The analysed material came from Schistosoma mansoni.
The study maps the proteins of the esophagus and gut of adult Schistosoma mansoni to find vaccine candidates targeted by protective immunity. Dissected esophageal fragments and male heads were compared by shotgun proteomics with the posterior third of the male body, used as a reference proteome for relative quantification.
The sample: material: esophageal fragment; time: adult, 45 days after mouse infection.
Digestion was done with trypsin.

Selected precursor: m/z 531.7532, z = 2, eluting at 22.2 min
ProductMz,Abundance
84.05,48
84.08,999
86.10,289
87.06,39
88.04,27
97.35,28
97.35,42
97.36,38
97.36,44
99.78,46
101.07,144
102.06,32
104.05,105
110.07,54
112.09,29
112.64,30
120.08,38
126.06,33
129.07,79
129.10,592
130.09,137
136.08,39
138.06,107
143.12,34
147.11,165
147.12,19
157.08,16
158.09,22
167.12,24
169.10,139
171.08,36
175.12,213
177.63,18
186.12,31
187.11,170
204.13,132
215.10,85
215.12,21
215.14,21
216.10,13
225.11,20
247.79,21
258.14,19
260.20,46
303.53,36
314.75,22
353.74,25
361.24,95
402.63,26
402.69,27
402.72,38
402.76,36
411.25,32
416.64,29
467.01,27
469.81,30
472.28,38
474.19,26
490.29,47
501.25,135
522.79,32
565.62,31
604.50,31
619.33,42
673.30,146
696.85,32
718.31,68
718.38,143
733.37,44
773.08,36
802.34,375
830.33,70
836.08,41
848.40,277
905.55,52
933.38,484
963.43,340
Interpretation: VDDNEETLK
Posterior probability: 0.99
Modified residues: none
Share of listed intensity explained: 49%
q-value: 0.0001
Observed mass: 1061.492 Da
Peak assignments:
147.11,y1
260.20,y2
361.24,y3
490.29,y4
619.33,y5
733.37,y6
848.40,y7
963.43,y8
215.10,b2
129.10,y1-H2O
130.09,y1-NH3
472.28,y4-H2O
187.11,a2
474.19,NEET internal
84.05,immonium E-H2O
84.08,immonium K-NH3
86.10,immonium L/I
87.06,immonium N
88.04,immonium D
102.06,immonium E
Likely also present: KMEGDYYR (2+, m/z 531.24): y1 175.12, y3 501.25, y5 673.30, y6 802.34, y7 933.38